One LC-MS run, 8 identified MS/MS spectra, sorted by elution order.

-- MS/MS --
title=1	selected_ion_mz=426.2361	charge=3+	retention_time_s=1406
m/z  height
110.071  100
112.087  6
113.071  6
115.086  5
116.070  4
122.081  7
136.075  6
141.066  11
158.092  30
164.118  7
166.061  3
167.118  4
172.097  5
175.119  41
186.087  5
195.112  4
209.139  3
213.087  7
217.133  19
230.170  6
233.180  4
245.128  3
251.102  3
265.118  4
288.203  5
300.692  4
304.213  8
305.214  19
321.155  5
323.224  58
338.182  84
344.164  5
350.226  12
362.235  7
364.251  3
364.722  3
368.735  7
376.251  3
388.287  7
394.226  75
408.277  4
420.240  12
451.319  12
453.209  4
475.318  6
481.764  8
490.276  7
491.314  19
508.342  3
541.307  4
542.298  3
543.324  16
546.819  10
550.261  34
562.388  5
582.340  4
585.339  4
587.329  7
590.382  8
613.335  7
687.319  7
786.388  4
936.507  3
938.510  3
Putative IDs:
- (tmtpro)-VSVHPDYR, secure
Matched intensity: 48% | Cleavages seen: 6 of 7 | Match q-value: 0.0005 | Precursor neutral mass: 1275.686 Da
Assignments:
175.119,y(1)
338.182,y(2)
453.209,y(3)
550.261,y(4)
687.319,y(5)
344.164,y(5)++
786.388,y(6)
491.314,b(2)
590.382,b(3)
158.092,y(1)-NH3
321.155,y(2)-NH3
562.388,a(3)
213.087,int. PD
110.071,immonium H
112.087,immonium R-NH3
136.075,immonium Y
305.214,whole tag

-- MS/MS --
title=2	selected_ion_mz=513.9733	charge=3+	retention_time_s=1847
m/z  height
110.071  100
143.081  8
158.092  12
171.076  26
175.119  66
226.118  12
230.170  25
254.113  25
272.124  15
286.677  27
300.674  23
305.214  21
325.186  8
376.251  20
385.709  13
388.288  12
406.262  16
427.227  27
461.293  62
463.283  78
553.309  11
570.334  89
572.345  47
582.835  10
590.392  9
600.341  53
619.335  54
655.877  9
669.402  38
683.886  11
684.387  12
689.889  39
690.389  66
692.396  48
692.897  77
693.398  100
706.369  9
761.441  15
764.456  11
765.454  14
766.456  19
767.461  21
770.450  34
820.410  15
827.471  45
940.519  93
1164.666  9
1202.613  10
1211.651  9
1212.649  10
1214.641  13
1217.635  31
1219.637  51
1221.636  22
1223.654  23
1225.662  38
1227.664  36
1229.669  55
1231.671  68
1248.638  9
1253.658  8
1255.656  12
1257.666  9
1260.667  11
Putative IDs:
- (tmtpro)-AAGDSNLK(tmtpro)R, probable
Matched intensity: 15% | Cleavages seen: 5 of 8 | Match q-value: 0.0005 | Precursor neutral mass: 1538.898 Da
Assignments:
175.119,y(1)
461.293,y(5)++
1164.666,y(8)
582.835,y(8)++
376.251,b(1)
619.335,b(4)
706.369,b(5)
820.410,b(6)
158.092,y(1)-NH3
590.392,y(2)-NH3
305.214,whole tag

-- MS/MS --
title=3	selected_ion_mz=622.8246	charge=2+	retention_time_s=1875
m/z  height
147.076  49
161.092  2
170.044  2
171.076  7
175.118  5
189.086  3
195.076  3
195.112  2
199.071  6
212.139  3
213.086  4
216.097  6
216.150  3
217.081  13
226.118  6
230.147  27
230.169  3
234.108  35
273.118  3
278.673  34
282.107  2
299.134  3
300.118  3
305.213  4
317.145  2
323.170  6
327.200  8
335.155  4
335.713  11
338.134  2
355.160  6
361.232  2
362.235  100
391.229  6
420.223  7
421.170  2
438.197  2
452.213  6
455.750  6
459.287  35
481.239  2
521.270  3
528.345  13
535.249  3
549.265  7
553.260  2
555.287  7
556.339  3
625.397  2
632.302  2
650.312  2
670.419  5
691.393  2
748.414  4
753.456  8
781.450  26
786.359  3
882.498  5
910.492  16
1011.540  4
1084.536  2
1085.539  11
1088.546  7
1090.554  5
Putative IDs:
- (tmtpro)-GPPPQETSQ, secure
Matched intensity: 66% | Cleavages seen: 7 of 8 | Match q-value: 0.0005 | Precursor neutral mass: 1243.635 Da
Assignments:
147.076,y(1)
234.108,y(2)
335.155,y(3)
786.359,y(7)
362.235,b(1)
459.287,b(2)
556.339,b(3)
781.450,b(5)
910.492,b(6)
1011.540,b(7)
216.097,y(2)-H2O
217.081,y(2)-NH3
317.145,y(3)-H2O
528.345,a(3)
753.456,a(5)
882.498,a(6)
161.092,int. TS-CO
171.076,int. TS-H2O
189.086,int. TS
195.112,int. PP
226.118,int. PQ
323.170,int. PPQ
355.160,int. PQE
420.223,int. PPPQ
452.213,int. PPQE
549.265,int. PPPQE
553.260,int. PPQET
650.312,int. PPPQET
305.213,whole tag

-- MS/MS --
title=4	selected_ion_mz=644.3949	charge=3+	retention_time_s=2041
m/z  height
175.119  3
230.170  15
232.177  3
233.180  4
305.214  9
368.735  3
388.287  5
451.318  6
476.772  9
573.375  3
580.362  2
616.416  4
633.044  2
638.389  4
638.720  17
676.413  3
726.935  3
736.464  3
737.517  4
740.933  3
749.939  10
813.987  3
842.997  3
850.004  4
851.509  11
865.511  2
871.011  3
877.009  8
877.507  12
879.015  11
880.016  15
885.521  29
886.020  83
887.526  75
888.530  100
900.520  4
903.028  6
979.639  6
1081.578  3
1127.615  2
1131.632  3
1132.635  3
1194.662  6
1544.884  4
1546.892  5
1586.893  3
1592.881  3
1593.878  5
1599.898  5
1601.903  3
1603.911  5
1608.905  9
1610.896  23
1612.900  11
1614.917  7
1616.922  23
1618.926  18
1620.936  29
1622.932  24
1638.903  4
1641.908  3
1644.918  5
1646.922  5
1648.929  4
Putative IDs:
- (tmtpro)-K(tmtpro)IESEREK(tmtpro), probable
Matched intensity: 11% | Cleavages seen: 7 of 7 | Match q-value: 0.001 | Precursor neutral mass: 1930.163 Da
Assignments:
451.318,y(1)
580.362,y(2)
736.464,y(3)
368.735,y(3)++
865.511,y(4)
476.772,y(5)++
1081.578,y(6)
1194.662,y(7)
737.517,b(1)
979.639,b(3)
676.413,b(6)++
740.933,b(7)++
638.389,prec-H2O+++
638.720,prec-NH3+++
305.214,whole tag

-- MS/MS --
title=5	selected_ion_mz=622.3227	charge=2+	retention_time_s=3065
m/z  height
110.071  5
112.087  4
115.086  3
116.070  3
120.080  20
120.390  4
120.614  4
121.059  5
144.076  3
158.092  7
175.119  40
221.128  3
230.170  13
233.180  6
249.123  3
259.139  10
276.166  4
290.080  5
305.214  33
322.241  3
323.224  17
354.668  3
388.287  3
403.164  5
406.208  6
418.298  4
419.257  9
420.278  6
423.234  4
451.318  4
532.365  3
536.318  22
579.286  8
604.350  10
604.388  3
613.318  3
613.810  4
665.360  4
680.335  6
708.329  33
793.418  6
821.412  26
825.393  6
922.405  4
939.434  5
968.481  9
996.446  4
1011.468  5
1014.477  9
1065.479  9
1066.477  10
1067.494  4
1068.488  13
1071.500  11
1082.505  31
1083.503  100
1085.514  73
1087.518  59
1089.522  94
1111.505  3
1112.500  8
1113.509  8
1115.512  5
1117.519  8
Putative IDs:
- (tmtpro)-NC(cam)ELFTR, secure
Matched intensity: 32% | Cleavages seen: 6 of 6 | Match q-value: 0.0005 | Precursor neutral mass: 1242.631 Da
Assignments:
175.119,y(1)
276.166,y(2)
423.234,y(3)
536.318,y(4)
665.360,y(5)
825.393,y(6)
419.257,b(1)
579.286,b(2)
708.329,b(3)
821.412,b(4)
968.481,b(5)
158.092,y(1)-NH3
259.139,y(2)-NH3
406.208,y(3)-NH3
680.335,a(3)
793.418,a(4)
613.318,prec-H2O++
613.810,prec-NH3++
403.164,int. C(cam)EL
112.087,immonium R-NH3
120.080,immonium F
305.214,whole tag

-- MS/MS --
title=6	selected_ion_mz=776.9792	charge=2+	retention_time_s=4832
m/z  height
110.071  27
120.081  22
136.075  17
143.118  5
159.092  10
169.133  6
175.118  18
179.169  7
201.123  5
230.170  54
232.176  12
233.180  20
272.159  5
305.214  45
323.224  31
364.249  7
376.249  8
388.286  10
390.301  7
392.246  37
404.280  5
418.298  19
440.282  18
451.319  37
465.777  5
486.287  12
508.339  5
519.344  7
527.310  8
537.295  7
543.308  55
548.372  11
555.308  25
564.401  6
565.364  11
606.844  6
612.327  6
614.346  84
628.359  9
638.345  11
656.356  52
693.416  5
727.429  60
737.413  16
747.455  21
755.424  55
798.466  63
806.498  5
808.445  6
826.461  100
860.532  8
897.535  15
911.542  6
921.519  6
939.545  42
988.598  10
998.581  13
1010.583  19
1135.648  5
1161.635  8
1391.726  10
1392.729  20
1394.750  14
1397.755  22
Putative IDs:
- (tmtpro)-LTLDIQNK(tmtpro), probable
Matched intensity: 14% | Cleavages seen: 7 of 7 | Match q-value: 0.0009 | Precursor neutral mass: 1551.944 Da
Assignments:
451.319,y(1)
565.364,y(2)
693.416,y(3)
806.498,y(4)
921.519,y(5)
1135.648,y(7)
418.298,b(1)
519.344,b(2)
747.455,b(4)
860.532,b(5)
988.598,b(6)
390.301,a(1)
305.214,whole tag

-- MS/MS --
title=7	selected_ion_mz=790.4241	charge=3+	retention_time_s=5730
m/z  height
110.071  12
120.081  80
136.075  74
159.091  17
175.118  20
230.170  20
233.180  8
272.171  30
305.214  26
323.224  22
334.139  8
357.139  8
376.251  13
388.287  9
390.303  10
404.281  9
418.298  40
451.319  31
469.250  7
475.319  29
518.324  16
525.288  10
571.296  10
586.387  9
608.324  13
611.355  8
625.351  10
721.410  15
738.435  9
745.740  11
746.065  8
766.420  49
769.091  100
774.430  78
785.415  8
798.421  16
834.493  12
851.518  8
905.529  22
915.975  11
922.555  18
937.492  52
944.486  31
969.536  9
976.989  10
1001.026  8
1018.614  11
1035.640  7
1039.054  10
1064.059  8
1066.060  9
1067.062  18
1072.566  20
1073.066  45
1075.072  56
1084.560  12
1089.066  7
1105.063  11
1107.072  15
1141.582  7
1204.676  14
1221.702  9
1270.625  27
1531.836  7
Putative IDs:
- (tmtpro)-LGPSDYFGEIALLM(ox)NRPR, secure
Matched intensity: 58% | Cleavages seen: 9 of 17 | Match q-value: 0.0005 | Precursor neutral mass: 2368.250 Da
Assignments:
175.118,y(1)
272.171,y(2)
798.421,y(13)++
418.298,b(1)
475.319,b(2)
774.430,b(5)
937.492,b(6)
1084.560,b(7)
1141.582,b(8)
1270.625,b(9)
525.288,y(4)-NH3
625.351,y(5)-CH4SO
738.435,y(6)-CH4SO
785.415,y(6)-NH3
851.518,y(7)-CH4SO
922.555,y(8)-CH4SO
969.536,y(8)-NH3
1035.640,y(9)-CH4SO
1221.702,y(11)-CH4SO
1531.836,y(13)-CH4SO
766.420,y(13)-CH4SO++
1089.066,b(17)-H2O++
390.303,a(1)
769.091,prec-CH4SO+++
334.139,int. FGE
357.139,int. GPSD
120.081,immonium F
136.075,immonium Y
305.214,whole tag

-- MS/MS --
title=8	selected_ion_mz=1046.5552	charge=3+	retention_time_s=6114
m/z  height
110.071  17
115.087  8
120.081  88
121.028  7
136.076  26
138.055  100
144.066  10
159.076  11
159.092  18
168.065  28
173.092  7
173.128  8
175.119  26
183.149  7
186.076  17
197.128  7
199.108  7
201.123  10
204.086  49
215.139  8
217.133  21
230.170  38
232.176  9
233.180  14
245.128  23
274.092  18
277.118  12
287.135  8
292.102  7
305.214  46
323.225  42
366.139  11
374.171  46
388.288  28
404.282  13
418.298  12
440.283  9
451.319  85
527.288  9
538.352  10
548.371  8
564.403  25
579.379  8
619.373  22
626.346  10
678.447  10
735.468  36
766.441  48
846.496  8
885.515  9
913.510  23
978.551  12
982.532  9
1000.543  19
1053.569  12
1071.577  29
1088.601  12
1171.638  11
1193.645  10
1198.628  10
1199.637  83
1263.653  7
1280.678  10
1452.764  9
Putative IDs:
- (tmtpro)-NSLFFSAQPFEITASTNNEGNLK(tmtpro), probable
Matched intensity: 57% | Cleavages seen: 14 of 22 | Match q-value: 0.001 | Precursor neutral mass: 3136.644 Da
Assignments:
451.319,y(1)
564.403,y(2)
678.447,y(3)
735.468,y(4)
978.551,y(6)
1193.645,y(8)
1280.678,y(9)
1452.764,y(11)
619.373,b(3)
766.441,b(4)
913.510,b(5)
1000.543,b(6)
1071.577,b(7)
1199.637,b(8)
846.496,y(5)-H2O
1263.653,y(9)-NH3
982.532,b(6)-H2O
1053.569,b(7)-H2O
885.515,a(5)
1171.638,a(8)
159.076,int. SA
173.092,int. TA
173.128,int. SL-CO
197.128,int. IT-H2O
201.123,int. SL
215.139,int. IT
217.133,int. PF-CO
245.128,int. PF
277.118,int. FE
287.135,int. SAQ
374.171,int. PFE
120.081,immonium F
305.214,whole tag

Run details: Derived from Homo sapiens. Proteins were subjected to digestion with trypsin. Instrument and fragmentation method: Orbitrap Exploris 480, HCD.